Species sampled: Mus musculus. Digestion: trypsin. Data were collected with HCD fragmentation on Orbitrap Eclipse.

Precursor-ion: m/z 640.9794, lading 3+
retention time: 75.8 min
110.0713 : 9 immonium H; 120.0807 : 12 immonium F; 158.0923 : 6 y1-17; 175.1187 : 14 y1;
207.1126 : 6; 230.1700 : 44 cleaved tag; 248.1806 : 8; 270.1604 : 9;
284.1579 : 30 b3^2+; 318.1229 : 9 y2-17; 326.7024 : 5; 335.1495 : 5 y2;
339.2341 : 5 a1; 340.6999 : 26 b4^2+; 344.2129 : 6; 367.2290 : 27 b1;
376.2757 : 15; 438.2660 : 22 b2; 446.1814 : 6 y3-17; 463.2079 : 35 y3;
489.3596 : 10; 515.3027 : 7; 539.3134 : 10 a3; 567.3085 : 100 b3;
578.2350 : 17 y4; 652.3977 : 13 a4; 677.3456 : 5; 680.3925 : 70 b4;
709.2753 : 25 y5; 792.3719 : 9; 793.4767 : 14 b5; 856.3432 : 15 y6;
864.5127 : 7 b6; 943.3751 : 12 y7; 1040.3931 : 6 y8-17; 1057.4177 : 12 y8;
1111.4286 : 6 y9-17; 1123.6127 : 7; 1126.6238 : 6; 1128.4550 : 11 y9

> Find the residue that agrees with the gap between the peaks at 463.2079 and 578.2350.
A difference of 115.0271 is observed; it matches aspartate (D), residue mass 115.0269.

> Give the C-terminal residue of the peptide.
The residue is arginine (R).

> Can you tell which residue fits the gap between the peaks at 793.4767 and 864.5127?
Difference 71.0360, in line with alanine (A) (residue mass 71.0371).

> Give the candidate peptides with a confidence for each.
(tmt)-HAELIANSFMDQC(cam)R [99%]

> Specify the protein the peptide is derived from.
Ataxin-10 (Atxn10, P28658), residues 271 to 284.